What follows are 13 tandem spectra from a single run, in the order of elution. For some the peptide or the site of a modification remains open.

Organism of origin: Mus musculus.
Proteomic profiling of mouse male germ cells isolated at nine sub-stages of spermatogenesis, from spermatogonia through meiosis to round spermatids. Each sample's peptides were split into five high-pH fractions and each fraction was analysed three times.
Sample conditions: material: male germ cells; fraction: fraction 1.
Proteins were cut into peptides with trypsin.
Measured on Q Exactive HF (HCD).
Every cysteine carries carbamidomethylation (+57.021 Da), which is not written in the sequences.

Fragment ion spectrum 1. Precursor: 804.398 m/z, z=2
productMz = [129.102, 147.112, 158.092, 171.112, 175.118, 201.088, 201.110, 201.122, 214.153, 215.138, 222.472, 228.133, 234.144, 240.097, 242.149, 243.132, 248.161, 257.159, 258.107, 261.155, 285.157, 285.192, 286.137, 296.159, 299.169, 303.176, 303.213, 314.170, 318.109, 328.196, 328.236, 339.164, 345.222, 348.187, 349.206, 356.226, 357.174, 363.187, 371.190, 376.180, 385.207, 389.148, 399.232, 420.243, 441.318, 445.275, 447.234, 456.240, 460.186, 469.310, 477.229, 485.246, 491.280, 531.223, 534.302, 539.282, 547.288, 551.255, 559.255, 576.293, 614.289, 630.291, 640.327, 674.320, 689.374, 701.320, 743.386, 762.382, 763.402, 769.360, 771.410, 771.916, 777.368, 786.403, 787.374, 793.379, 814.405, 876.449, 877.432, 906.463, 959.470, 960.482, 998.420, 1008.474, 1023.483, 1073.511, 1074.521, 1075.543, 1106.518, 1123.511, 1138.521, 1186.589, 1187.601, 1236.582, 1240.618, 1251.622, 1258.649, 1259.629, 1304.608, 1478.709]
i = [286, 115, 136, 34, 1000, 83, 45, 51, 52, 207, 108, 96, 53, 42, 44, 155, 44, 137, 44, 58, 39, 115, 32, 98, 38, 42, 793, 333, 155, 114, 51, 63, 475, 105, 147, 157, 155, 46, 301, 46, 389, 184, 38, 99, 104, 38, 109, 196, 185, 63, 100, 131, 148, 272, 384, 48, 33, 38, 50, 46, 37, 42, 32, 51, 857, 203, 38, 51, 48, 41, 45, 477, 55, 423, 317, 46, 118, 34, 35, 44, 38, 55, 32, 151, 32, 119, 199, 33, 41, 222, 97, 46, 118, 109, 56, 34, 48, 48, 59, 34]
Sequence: LEQIDGHISEHNSK with an M+1 precursor, fairly high, 90%
Modified residues: none; Molecular formula: C67H107N21O25; Intensity explained: 18%; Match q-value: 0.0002
Fragment assignments: 371.190 -> b3, 129.102 -> y1-H2O, 1123.511 -> y10, 215.138 -> a2, 701.320 -> y6, 243.132 -> b2, 1008.474 -> y9, 485.246 -> y4, 814.405 -> y7, 147.112 -> y1, 1236.582 -> y11, 348.187 -> y3, 234.144 -> y2, 674.320 -> y12-NH3++, 793.379 -> b7, 906.463 -> b8, 614.289 -> y5

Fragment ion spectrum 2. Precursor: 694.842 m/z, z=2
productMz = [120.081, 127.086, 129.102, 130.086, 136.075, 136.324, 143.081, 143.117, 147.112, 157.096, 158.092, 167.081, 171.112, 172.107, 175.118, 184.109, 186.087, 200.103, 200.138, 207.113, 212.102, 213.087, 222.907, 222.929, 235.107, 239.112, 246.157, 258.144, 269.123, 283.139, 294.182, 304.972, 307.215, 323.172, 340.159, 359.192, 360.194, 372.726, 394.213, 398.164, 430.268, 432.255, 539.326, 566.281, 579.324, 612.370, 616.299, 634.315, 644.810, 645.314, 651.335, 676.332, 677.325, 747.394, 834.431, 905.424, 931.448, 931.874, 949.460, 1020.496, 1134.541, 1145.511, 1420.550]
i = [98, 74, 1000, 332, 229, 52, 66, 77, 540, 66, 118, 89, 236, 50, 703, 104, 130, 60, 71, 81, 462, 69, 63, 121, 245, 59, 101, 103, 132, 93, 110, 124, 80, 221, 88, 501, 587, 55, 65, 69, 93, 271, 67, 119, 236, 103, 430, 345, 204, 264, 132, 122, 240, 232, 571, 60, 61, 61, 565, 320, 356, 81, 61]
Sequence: VGPNADSLSDREK with an M+1 precursor, high, 99%
Modified residues: none; Molecular formula: C56H94N18O23; Intensity explained: 55%; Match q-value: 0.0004
Fragment assignments: 129.102 -> a2, 834.431 -> y7, 949.460 -> y8, 147.112 -> y1, 212.102 -> PN internal, 616.299 -> y11++, 1134.541 -> y10, 634.315 -> y5, 130.086 -> y1-NH3, 1020.496 -> y9, 432.255 -> y3, 645.314 -> y12++ isotope, 747.394 -> y6, 644.810 -> y12++, 269.123 -> GPN internal, 186.087 -> NA internal, 158.092 -> NA-CO internal, 184.109 -> PN-CO internal, 258.144 -> y2-H2O, 283.139 -> PNA internal, 340.159 -> GPNA internal, 398.164 -> PNAD internal, 157.096 -> b2, 931.448 -> y8-H2O

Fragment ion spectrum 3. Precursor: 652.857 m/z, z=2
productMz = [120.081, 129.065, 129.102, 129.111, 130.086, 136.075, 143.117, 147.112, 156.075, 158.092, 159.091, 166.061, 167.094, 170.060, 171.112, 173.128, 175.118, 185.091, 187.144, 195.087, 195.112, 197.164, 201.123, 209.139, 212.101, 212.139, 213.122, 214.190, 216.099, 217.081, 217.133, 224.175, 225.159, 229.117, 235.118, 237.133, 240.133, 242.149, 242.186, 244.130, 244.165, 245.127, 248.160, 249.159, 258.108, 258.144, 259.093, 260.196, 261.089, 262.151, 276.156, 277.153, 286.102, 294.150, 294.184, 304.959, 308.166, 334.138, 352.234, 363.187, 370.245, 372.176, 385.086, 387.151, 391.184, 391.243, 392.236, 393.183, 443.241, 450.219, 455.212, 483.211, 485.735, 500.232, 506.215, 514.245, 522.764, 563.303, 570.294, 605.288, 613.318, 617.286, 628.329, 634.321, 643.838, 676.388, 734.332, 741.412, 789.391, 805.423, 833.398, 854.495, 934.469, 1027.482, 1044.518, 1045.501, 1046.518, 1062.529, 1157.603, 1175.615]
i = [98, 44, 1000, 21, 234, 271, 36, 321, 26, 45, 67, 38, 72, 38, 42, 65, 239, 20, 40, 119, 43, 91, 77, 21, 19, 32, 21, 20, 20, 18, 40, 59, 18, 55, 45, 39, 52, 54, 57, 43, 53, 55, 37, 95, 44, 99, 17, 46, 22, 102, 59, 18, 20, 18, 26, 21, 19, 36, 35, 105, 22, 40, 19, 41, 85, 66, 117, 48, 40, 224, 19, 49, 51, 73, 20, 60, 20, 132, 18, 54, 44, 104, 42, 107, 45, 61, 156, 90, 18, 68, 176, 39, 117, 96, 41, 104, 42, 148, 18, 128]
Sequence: KLQEEIISSEK with an M+1 precursor, high, 99%
Modified residues: none; Molecular formula: C56H98N14O21; Intensity explained: 47%; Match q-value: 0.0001
Fragment assignments: 129.102 -> y1-H2O, 147.112 -> y1, 130.086 -> y1-NH3, 450.219 -> y4, 1062.529 -> y9, 563.303 -> y5, 1175.615 -> y10, 934.469 -> y8, 363.187 -> y3, 1045.501 -> y9-NH3, 258.144 -> y2-H2O, 741.412 -> b6, 500.232 -> LQEE internal, 805.423 -> y7, 676.388 -> y6, 224.175 -> b2-H2O, 276.156 -> y2, 242.186 -> b2, 643.838 -> prec-NH3++, 628.329 -> b5, 387.151 -> QEE internal, 1044.518 -> y9-H2O, 372.176 -> EEI internal, 854.495 -> b7, 352.234 -> b3-H2O, 370.245 -> b3, 522.764 -> y9-H2O++, 214.190 -> a2, 570.294 -> b10-H2O++, 225.159 -> b2-NH3, 1157.603 -> b10

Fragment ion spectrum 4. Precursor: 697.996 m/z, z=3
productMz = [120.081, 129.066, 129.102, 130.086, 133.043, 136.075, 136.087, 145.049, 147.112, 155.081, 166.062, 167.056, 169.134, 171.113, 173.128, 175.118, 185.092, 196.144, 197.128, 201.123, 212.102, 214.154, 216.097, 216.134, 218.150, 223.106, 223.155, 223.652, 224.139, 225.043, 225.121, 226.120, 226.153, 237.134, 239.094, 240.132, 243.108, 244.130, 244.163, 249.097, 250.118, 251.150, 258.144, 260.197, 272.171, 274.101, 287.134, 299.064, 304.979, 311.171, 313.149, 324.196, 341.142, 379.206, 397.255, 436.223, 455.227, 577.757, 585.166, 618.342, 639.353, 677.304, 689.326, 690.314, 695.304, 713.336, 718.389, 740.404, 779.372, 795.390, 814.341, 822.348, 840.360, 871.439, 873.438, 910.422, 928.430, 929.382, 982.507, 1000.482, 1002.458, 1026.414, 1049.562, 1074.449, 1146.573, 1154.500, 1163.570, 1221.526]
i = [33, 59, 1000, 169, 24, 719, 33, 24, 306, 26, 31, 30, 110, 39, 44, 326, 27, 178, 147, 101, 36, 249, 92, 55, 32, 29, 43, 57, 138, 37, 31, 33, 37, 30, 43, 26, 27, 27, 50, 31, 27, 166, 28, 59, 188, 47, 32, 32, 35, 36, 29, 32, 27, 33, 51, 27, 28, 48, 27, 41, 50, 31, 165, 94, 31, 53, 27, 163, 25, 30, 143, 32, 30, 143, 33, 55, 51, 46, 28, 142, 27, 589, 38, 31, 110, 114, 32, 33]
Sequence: KSPVN(+0.98)GEAGSYEMTNQHIK with an M+1 precursor, fairly high, 90%
Modified residues: deamidation on N5; Molecular formula: C88H139N25O32S; Intensity explained: 41%
Fragment assignments: 129.102 -> y1-H2O, 136.075 -> immonium Y, 147.112 -> y1, 130.086 -> y1-NH3, 740.404 -> y6, 871.439 -> y7, 1000.482 -> y8, 216.097 -> AGS internal, 260.197 -> y2, 910.422 -> b10-H2O, 216.134 -> b2, 713.336 -> b7, 928.430 -> b10, 397.255 -> y3, 639.353 -> y5, 379.206 -> QHI internal, 1163.570 -> y9, 1074.449 -> b11-NH3, 840.360 -> y15++, 436.223 -> y7++

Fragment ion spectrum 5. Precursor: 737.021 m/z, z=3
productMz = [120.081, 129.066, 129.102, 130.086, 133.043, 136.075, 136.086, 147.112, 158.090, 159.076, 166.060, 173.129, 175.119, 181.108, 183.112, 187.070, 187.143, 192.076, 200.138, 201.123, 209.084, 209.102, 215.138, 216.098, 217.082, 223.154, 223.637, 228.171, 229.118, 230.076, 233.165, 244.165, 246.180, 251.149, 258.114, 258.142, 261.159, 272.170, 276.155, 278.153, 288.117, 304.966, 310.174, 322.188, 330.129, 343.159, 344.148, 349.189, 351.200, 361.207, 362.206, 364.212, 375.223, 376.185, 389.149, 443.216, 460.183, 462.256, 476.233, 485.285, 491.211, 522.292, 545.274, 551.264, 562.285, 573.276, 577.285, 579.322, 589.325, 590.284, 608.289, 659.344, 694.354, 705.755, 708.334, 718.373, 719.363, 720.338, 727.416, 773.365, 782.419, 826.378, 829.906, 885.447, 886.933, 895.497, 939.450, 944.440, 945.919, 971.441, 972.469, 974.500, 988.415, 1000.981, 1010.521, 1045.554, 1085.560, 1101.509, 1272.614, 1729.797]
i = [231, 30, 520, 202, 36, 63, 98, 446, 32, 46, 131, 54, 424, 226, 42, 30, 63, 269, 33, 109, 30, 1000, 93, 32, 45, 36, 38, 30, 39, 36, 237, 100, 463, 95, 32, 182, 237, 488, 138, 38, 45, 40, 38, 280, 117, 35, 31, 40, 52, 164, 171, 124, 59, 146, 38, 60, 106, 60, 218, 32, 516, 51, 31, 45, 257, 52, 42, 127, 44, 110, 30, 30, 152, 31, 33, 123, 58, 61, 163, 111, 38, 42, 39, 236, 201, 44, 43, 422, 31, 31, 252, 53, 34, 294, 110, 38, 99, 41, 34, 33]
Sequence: AHLN(+0.98)NITSSGGEQGDGLREPR, medium, 80%; else AHLNN(+0.98)ITSSGGEQGDGLREPR, very low, 10%
Same sequence; the site is what is uncertain.
Fragment assignments (first sequence): 209.102 -> b2, 272.170 -> y2, 175.119 -> y1, 944.440 -> y18++, 1000.981 -> y19++, 322.188 -> b3, 181.108 -> a2, 886.933 -> y17++, 727.416 -> y6, 364.212 -> y6++, 773.365 -> y15++, 939.450 -> b9, 829.906 -> y16++, 230.076 -> GDG internal, 343.159 -> LN(+0.98)N internal, 158.090 -> y1-NH3

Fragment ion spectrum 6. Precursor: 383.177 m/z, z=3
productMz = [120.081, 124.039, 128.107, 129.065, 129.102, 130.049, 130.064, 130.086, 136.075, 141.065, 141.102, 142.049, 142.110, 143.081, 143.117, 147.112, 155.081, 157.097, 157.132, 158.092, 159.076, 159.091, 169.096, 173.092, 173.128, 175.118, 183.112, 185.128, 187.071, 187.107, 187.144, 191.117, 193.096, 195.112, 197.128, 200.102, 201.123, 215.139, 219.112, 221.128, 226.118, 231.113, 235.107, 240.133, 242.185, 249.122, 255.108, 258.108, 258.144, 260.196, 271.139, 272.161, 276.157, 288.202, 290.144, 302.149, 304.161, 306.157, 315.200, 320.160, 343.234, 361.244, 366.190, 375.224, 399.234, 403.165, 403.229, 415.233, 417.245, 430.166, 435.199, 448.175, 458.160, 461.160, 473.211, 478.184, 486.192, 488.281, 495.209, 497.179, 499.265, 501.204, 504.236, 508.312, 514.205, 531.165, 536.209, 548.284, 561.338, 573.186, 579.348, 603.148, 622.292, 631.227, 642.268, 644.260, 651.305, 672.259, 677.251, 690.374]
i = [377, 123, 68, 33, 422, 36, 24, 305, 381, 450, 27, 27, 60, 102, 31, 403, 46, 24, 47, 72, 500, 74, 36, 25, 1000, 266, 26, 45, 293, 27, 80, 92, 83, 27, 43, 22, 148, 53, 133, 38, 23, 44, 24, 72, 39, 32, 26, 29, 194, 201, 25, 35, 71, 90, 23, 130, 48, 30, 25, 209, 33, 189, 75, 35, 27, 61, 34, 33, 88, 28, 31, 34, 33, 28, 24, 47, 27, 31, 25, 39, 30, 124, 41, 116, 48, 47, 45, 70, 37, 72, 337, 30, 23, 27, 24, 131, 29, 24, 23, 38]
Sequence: SLAAAGYDVEK with an aluminium ion in place of three protons (+23.958 Da) (unlocalised), fairly high, 90%
Fragment assignments: 173.128 -> a2, 129.102 -> y1-H2O, 147.112 -> y1, 136.075 -> immonium Y, 130.086 -> y1-NH3, 258.144 -> y2-H2O, 201.123 -> b2, 276.157 -> y2, 403.165 -> y7++, 514.205 -> y4, 531.165 -> YD(+23.96)VE internal, 497.179 -> y4-NH3, 272.161 -> b3, 375.224 -> y3, 430.166 -> y8-NH3++, 183.112 -> b2-H2O, 271.139 -> AAAG internal, 200.102 -> AAG internal

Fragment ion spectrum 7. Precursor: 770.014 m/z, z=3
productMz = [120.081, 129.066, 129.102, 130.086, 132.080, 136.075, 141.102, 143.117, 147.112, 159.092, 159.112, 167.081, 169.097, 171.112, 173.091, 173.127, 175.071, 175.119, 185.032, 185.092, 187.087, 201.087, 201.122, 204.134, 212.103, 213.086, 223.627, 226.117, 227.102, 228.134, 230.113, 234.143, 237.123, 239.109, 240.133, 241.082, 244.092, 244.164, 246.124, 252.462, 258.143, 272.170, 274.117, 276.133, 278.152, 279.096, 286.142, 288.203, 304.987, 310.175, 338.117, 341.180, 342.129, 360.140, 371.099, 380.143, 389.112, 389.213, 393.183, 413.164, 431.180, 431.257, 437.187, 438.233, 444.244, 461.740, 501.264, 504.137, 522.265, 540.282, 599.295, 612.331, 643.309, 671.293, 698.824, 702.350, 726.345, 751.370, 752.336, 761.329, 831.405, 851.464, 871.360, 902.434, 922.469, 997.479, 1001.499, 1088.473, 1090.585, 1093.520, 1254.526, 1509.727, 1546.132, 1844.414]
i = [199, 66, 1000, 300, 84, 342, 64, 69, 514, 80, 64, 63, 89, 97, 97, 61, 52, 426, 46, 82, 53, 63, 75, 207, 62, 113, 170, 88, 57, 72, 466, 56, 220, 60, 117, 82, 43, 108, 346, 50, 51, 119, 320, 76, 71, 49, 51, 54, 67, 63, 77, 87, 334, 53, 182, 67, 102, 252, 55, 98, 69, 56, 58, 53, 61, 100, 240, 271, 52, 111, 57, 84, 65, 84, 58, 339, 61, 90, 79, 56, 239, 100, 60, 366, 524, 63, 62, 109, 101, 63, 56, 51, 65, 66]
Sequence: SWGSPDKGTGDMSVAEGQQGQGK with an M+1 precursor, fairly high, 90%
Modified residues: none; Molecular formula: C94H147N29O37S; Intensity explained: 35%; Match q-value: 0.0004
Fragment assignments: 129.102 -> y1-H2O, 147.112 -> y1, 902.434 -> y9, 246.124 -> a2, 702.350 -> y7, 274.117 -> b2, 130.086 -> y1-NH3, 389.213 -> y4, 831.405 -> y8, 204.134 -> y2, 240.133 -> SVA-H2O internal, 1088.473 -> b11, 341.180 -> PDK internal, 159.092 -> immonium W, 1001.499 -> y10, 258.143 -> SVA internal

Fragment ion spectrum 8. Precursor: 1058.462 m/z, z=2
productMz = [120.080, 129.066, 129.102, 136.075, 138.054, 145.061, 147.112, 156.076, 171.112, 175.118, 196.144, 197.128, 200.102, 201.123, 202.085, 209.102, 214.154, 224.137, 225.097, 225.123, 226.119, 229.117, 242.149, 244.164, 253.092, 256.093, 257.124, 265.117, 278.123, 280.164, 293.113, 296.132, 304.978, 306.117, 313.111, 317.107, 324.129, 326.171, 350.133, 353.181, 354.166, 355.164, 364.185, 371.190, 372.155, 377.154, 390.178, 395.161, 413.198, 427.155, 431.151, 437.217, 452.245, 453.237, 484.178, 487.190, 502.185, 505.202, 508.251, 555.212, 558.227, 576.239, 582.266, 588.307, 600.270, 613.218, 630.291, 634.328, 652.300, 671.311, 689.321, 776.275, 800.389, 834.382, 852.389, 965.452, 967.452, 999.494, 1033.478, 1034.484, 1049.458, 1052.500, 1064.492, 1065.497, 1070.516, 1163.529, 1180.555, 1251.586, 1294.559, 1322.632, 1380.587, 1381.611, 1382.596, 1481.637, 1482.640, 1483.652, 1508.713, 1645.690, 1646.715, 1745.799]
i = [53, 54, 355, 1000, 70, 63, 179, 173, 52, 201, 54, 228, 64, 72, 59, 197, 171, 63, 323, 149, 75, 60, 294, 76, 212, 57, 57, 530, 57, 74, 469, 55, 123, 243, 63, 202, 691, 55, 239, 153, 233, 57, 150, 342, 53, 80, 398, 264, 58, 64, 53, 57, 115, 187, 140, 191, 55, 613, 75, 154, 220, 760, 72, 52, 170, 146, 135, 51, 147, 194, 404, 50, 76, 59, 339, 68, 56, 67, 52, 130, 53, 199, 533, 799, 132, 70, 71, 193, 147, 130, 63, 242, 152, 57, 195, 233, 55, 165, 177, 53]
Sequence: YEGSGDGGAAAQSLYIAN(+0.98)HAY, high, 99%
Modified residues: deamidation on N18; Molecular formula: C92H130N24O34; Intensity explained: 40%; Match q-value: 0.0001
Fragment assignments: 136.075 -> immonium Y, 576.239 -> y5, 324.129 -> AN(+0.98)H internal, 505.202 -> y4, 265.117 -> a2, 293.113 -> b2, 689.321 -> y6, 390.178 -> y3, 852.389 -> y7, 350.133 -> b3, 317.107 -> GSGD internal, 1052.500 -> y9, 1251.586 -> y11, 487.190 -> y4-H2O, 364.185 -> SLY internal, 1322.632 -> y12, 1034.484 -> y9-H2O, 582.266 -> y10-NH3++, 1180.555 -> y10, 1163.529 -> y10-NH3, 200.102 -> GAA internal, 257.124 -> GGAA internal, 1049.458 -> prec-H2O++, 776.275 -> b9-H2O

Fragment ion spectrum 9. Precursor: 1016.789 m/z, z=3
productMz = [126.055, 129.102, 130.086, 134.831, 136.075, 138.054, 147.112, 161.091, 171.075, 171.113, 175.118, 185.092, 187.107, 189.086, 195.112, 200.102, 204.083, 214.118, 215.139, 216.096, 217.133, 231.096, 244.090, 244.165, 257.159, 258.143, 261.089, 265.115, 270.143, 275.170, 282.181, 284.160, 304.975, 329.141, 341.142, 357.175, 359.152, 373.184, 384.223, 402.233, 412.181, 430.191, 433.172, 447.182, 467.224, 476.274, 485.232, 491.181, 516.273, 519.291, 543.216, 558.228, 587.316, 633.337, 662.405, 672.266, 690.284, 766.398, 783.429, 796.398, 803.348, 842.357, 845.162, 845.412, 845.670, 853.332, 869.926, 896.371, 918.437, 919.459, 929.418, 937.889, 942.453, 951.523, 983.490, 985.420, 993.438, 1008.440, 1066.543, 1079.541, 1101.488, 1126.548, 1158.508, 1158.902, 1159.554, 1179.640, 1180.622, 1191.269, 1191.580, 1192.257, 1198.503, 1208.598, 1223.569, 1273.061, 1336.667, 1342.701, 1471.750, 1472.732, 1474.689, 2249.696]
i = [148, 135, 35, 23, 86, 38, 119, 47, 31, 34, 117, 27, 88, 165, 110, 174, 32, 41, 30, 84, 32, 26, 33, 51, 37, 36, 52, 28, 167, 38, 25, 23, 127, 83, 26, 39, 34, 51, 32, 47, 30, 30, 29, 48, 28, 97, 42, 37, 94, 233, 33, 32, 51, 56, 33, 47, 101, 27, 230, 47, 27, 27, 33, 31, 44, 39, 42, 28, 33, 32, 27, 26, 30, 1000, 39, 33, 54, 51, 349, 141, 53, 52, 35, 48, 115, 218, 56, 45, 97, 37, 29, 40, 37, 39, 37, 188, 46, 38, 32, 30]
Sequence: TSVSQTEISEEDMHHEQPSVYNPFQK with an M+1 precursor, fairly high, 85%; else TSVSQTEISEEDMHHEQ(+0.98)PSVYNPFQK, very low, 5%
The 1 Da shift has two readings: isotope or deamidation.
Modified residues: none; Molecular formula: C130H195N35O48S; Intensity explained: 24%; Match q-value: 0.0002
Fragment assignments (first sequence): 519.291 -> y4, 270.143 -> b3-H2O, 189.086 -> b2, 1079.541 -> y9, 129.102 -> y1-H2O, 147.112 -> y1, 136.075 -> immonium Y, 633.337 -> y5, 993.438 -> y16++, 1101.488 -> y18++, 373.184 -> PFQ internal, 161.091 -> a2, 796.398 -> y6, 485.232 -> b5-H2O, 357.175 -> b4-H2O, 1273.061 -> y21++, 275.170 -> y2, 257.159 -> y2-H2O, 258.143 -> y2-NH3, 130.086 -> y1-NH3, 359.152 -> QTE internal, 171.075 -> b2-H2O, 341.142 -> QTE-H2O internal, 284.160 -> PSV internal

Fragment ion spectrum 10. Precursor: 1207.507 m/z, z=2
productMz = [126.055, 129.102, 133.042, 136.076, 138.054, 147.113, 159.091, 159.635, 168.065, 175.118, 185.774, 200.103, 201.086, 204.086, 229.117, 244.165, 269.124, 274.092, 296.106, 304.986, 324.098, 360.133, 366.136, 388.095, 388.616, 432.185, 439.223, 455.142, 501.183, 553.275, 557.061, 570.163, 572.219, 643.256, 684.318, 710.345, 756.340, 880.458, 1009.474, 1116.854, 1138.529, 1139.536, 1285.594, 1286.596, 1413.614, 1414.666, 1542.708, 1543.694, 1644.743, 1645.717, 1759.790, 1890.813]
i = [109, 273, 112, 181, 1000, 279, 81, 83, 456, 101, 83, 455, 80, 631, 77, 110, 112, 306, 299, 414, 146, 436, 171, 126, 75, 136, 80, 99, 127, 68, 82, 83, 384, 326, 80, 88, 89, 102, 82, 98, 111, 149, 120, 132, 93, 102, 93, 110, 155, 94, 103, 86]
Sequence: AQCYMDTEQ(+0.98)FEEAVRDYEK with an M+1 precursor, medium, 75%; else AQCYMDTEQFEEAVRDYEK with an M+2 precursor, very low, 15%
The 1 Da shift has two readings: isotope or deamidation.
Fragment assignments (first sequence): 200.103 -> b2, 360.133 -> b3, 147.113 -> y1, 129.102 -> y1-H2O, 136.076 -> immonium Y, 1644.743 -> y13, 1139.536 -> y9 isotope, 1286.596 -> y10 isotope, 1285.594 -> y10, 133.042 -> immonium C(cam), 1138.529 -> y9, 1543.694 -> y12, 1759.790 -> y14, 1414.666 -> y11, 880.458 -> y7, 455.142 -> CYM internal, 710.345 -> y5, 1890.813 -> y15, 439.223 -> y3

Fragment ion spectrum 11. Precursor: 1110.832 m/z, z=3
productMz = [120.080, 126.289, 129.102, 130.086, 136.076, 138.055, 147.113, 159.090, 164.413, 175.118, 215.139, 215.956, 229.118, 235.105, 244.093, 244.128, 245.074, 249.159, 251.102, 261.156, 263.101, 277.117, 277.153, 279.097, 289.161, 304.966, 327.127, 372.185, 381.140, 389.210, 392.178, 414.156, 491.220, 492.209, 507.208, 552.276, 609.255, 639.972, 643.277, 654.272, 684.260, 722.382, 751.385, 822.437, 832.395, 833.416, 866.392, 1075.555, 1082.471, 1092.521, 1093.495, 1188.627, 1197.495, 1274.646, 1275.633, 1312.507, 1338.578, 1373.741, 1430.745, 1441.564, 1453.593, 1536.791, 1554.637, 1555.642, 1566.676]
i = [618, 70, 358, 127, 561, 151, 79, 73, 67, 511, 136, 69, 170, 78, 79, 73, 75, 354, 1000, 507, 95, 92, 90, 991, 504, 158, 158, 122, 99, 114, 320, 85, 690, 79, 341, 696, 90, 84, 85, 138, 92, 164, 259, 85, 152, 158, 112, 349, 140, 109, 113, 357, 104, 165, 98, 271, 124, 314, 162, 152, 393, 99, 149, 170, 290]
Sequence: YIESPLESESPNDSLILEDDSEDFISDNR with an M+2 precursor, fairly high, 90%
Modified residues: none; Molecular formula: C141H214N34O59; Intensity explained: 32%; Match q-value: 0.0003
Fragment assignments: 491.220 -> y4, 120.080 -> immonium F, 136.076 -> immonium Y, 175.118 -> y1, 289.161 -> y2, 249.159 -> a2, 1312.507 -> y11, 1555.642 -> y13 isotope, 327.127 -> PND internal, 1441.564 -> y12, 832.395 -> b7, 1554.637 -> y13, 1082.471 -> y9, 866.392 -> y7, 1197.495 -> y10, 277.153 -> b2

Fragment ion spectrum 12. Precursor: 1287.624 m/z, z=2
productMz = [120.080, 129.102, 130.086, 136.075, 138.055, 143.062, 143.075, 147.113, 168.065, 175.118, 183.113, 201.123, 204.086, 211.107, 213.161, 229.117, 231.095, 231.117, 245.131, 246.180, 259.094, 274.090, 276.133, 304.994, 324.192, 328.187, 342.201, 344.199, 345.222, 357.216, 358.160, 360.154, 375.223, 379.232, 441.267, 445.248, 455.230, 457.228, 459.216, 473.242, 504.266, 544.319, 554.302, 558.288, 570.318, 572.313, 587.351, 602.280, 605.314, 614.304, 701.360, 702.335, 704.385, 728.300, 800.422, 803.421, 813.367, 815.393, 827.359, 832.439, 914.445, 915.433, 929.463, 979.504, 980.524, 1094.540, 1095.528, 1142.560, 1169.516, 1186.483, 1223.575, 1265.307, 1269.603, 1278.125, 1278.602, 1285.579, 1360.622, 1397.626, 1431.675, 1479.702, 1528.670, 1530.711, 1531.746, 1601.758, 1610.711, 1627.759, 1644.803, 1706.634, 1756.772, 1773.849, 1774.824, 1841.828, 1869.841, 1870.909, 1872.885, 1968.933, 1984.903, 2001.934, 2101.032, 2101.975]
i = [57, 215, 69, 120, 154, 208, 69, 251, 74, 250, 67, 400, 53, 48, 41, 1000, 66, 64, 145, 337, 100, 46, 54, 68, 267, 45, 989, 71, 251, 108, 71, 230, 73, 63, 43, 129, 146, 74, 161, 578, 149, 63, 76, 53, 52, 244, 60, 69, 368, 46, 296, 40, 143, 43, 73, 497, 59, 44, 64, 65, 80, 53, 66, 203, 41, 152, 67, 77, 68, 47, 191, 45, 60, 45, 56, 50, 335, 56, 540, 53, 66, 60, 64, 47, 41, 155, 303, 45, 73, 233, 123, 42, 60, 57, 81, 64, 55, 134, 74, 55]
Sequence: EVLMVEVENVAHEDFQVTEEVK with an M+1 precursor, high, 99%
Modified residues: none; Molecular formula: C112H177N27O40S; Intensity explained: 71%; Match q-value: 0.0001
Fragment assignments: 229.117 -> b2, 342.201 -> b3, 473.242 -> b4, 1431.675 -> y12, 201.123 -> a2, 605.314 -> y5, 246.180 -> y2, 1360.622 -> y11, 1644.803 -> y14, 701.360 -> b6, 324.192 -> b3-H2O, 147.113 -> y1, 572.313 -> b5, 1773.849 -> y15, 129.102 -> y1-H2O, 979.504 -> y8, 1223.575 -> y10, 1627.759 -> y14-NH3, 1094.540 -> y9, 504.266 -> y4, 455.230 -> b4-H2O, 245.131 -> LM internal, 704.385 -> y6, 2001.934 -> y17, 445.248 -> a4, 357.216 -> y3-H2O, 259.094 -> EE internal, 1872.885 -> y16, 1142.560 -> b10, 554.302 -> b5-H2O, 2101.032 -> y18, 457.228 -> VEVE internal, 375.223 -> y3, 1756.772 -> y15-NH3, 800.422 -> b7, 358.160 -> EVE internal, 344.199 -> VLM internal, 130.086 -> y1-NH3, 929.463 -> b8, 231.095 -> TE internal, 832.439 -> y7, 1968.933 -> b17, 231.117 -> MV internal, 544.319 -> a5, 1869.841 -> b16, 120.080 -> immonium F, 1278.602 -> prec-NH3++, 1984.903 -> y17-NH3, 276.133 -> FQ internal, 1479.702 -> b13, 211.107 -> b2-H2O, 1278.125 -> prec-H2O++, 328.187 -> VEV internal, 213.161 -> VL internal

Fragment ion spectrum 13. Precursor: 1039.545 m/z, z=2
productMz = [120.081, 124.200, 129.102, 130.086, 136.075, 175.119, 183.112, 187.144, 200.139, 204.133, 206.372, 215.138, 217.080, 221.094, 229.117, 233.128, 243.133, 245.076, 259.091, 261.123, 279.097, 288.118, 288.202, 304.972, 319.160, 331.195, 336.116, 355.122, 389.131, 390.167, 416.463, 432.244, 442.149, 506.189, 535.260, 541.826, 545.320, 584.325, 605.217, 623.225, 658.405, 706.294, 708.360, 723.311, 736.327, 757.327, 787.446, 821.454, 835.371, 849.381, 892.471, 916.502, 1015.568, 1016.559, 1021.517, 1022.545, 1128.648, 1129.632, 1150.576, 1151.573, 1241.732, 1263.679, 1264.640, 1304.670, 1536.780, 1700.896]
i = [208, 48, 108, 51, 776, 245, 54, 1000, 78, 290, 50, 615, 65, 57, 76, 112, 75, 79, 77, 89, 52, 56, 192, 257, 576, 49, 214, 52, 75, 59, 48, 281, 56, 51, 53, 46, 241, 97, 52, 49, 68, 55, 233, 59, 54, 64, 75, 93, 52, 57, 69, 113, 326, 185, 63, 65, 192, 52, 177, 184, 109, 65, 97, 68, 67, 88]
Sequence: TLYGDTGELIVEELLLN(+0.98)GK, high, 99%
Modified residues: deamidation on N17; Molecular formula: C93H152N20O33; Intensity explained: 58%; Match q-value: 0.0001
Fragment assignments: 187.144 -> a2, 136.075 -> immonium Y, 215.138 -> b2, 319.160 -> y3, 1015.568 -> y9, 204.133 -> y2, 432.244 -> y4, 545.320 -> y5, 336.116 -> YGD internal, 1128.648 -> y10, 916.502 -> y8, 1241.732 -> y11, 129.102 -> y1-H2O, 1700.896 -> y16, 259.091 -> EE internal, 229.117 -> VE internal, 787.446 -> y7, 243.133 -> EL internal, 658.405 -> y6, 217.080 -> DT internal, 288.118 -> TGE internal, 130.086 -> y1-NH3